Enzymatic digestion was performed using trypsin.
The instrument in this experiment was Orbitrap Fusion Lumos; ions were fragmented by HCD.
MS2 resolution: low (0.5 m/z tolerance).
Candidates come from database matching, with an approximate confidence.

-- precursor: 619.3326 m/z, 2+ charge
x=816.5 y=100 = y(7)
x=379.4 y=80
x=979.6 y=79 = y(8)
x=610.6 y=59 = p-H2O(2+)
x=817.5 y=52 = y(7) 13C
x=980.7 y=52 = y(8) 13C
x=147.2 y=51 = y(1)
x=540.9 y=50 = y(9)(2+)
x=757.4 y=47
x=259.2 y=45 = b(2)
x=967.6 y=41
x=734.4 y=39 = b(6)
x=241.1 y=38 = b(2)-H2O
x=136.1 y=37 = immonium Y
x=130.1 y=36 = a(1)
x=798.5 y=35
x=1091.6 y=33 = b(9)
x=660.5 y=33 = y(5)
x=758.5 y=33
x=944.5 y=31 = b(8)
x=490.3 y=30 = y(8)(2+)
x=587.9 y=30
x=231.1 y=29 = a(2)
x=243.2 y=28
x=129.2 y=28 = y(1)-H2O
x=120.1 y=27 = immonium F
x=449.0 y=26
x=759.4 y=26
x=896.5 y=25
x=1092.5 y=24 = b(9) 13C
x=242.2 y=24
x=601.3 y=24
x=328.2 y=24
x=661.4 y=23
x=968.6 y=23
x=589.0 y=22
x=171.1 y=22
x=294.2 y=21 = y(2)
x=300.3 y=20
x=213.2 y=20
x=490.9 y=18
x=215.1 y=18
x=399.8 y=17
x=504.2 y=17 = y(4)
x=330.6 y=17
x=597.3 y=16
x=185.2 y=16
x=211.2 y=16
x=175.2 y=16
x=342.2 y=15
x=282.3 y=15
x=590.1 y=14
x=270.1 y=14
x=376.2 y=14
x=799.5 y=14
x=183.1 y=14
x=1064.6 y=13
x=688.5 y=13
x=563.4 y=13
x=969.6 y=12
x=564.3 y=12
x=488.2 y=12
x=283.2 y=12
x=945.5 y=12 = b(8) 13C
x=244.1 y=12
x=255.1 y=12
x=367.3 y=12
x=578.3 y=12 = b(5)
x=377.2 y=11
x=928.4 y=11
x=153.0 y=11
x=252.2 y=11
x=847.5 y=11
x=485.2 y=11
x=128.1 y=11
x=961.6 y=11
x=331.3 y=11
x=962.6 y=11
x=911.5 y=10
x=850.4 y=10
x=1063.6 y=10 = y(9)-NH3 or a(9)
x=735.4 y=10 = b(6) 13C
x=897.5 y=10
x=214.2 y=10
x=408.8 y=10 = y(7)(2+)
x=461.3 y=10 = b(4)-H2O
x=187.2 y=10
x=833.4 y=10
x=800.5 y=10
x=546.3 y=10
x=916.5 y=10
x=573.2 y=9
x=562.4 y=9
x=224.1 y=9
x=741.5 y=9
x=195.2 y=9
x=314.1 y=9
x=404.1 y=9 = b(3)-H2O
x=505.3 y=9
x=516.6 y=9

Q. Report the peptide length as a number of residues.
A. Length: 10 residues.

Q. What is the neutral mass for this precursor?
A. In daltons, 1236.651, from (m/z − 1.00728) × 2.

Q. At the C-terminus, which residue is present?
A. K, lysine.

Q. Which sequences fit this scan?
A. (ac)-DTYGVRPLFK (confidence 85%)

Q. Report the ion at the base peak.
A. The ion observed at m/z 816.5 is y(7). It represents the last 7 residues (GVRPLFK), charge 1+.

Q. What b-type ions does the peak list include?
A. b2, b5, b6, b8 and b9.

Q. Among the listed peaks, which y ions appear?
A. y1, y2, y4, y5, y7, y8 and y9.